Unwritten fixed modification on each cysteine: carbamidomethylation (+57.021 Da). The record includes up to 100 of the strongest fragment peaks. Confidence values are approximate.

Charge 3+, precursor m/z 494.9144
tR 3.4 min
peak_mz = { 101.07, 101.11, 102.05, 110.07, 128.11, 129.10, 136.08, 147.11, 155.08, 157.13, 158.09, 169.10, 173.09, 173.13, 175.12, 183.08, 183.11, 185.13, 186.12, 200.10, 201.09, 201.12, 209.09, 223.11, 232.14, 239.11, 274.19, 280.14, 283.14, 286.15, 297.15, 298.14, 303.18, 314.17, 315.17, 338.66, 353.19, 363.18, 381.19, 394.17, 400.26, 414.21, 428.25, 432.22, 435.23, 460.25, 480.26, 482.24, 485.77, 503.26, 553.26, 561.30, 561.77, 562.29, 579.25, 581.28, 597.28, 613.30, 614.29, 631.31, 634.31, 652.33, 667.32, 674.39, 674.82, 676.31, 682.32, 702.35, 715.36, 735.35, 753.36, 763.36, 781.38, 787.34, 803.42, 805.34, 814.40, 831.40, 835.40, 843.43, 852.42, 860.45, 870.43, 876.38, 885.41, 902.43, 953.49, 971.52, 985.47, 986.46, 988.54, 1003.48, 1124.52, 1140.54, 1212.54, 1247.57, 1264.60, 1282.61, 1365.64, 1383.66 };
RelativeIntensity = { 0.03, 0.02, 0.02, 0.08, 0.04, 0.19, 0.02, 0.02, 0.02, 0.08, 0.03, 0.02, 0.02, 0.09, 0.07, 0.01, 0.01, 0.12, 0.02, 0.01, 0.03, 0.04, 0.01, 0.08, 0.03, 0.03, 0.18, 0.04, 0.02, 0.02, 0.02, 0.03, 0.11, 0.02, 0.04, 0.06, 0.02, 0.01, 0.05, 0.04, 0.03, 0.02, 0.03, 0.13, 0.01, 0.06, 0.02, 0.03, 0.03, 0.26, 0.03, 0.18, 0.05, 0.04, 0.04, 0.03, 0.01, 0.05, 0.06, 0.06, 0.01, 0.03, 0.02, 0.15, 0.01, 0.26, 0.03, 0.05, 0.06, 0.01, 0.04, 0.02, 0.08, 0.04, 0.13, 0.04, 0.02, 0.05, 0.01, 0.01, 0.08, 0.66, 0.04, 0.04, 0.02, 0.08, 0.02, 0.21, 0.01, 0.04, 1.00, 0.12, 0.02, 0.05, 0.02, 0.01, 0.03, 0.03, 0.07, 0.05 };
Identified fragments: 101.07 -> immonium Q, 102.05 -> immonium E, 110.07 -> immonium H, 158.09 -> y1-NH3, 173.13 -> a2, 175.12 -> y1, 183.11 -> b2-H2O, 201.12 -> b2, 232.14 -> y2, 280.14 -> internal AAH, 286.15 -> y3-NH3, 303.18 -> y3, 381.19 -> internal TAAH, 414.21 -> y4-H2O, 432.22 -> y4, 480.26 -> b5, 503.26 -> y5, 561.77 -> y11-H2O++, 597.28 -> y12-H2O++, 613.30 -> y6-H2O, 614.29 -> y6-NH3, 631.31 -> y6, 702.35 -> y7, 763.36 -> b8-H2O, 781.38 -> b8, 831.40 -> y8, 852.42 -> b9, 885.41 -> y9-NH3, 902.43 -> y9, 985.47 -> y10-H2O, 986.46 -> y10-NH3, 1003.48 -> y10, 1140.54 -> y11, 1264.60 -> y13-H2O, 1282.61 -> y13, 1365.64 -> y14-H2O, 1383.66 -> y14
Likeliest peptide: VTAAHTAEAQAEAGR
Posterior probability: 99%
Theoretical neutral mass: 1481.7223 Da | Precursor error: -0.6 ppm | Matched intensity: 31% | Bonds covered: 13 of 14 | Measured neutral mass: 1481.721 Da | Order taken from the database: none

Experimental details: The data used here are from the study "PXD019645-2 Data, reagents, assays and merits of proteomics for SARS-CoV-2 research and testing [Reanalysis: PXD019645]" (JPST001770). The protease used was trypsin. Spectrometer: Orbitrap Fusion Lumos.